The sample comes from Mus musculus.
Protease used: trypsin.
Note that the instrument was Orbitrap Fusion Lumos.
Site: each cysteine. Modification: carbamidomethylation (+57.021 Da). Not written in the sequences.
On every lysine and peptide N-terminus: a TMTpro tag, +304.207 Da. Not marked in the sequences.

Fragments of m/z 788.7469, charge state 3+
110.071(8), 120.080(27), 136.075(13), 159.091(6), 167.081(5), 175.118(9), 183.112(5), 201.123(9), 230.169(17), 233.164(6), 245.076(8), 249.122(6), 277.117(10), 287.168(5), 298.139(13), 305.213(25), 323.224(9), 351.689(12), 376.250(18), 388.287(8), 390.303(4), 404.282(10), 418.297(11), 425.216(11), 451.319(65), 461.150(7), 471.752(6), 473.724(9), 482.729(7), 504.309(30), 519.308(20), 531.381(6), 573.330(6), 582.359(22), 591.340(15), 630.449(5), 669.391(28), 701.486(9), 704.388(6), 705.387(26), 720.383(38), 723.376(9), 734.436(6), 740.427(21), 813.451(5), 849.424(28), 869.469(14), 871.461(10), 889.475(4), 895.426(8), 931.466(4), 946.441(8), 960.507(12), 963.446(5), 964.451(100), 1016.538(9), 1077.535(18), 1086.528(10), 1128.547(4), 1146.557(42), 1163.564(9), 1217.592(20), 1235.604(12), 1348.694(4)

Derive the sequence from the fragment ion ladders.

Neutral mass 2363.219 Da (precursor m/z 788.7469, 3+).

Reading the y ions from the C-terminus, with water plus a proton (19.018) as the start:
y1 451.319: +432.301 = K(+304.21)
y2 582.359: +131.040 = M
y3 669.391: +87.032 = S
y4 740.427: +71.036 = A
y5 869.469: +129.042 = E
y6 1016.538: +147.069 = F
What remains between the final y ion and the whole peptide (MH+)? 1347.69 = a stretch that the mass alone does not identify

Stepping through the b ions from the N-terminus, beginning from a proton (1.007):
b1 376.250: +375.243 = A with the terminal +304.21
b2 504.309: +128.059 = Q
b3 591.340: +87.031 = S
b4 720.383: +129.043 = E
b5 849.424: +129.041 = E
b6 964.451: +115.027 = D
b7 1077.535: +113.084 = L/I
b9 1235.604: +158.069 = perhaps A + S, or G + T (order unknown)
b10 1348.694: +113.090 = L/I

The steps fix AQSEEDL<158.069>LFEASMK, where a mass stands for residues that they leave open. I and L are not distinguished.

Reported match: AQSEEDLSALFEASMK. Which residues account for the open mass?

The gap of 158.069 is SA, calculated 158.069.
Its calculated mass is 2363.218 Da, and the precursor gives 2363.219.

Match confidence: 99%
Fragment matches:
451.319 → y1
582.359 → y2
669.391 → y3
740.427 → y4
869.469 → y5
1016.538 → y6
376.250 → b1
504.309 → b2
591.340 → b3
720.383 → b4
849.424 → b5
964.451 → b6
1077.535 → b7
1235.604 → b9
1348.694 → b10
573.330 → b3-H2O
946.441 → b6-H2O
1146.557 → b8-H2O
1217.592 → b9-H2O
183.112 → int. LS-H2O
201.123 → int. LS
245.076 → int. ED
249.122 → int. FE-CO
277.117 → int. FE
461.150 → int. SEED
120.080 → Imm-F
305.213 → cleaved tag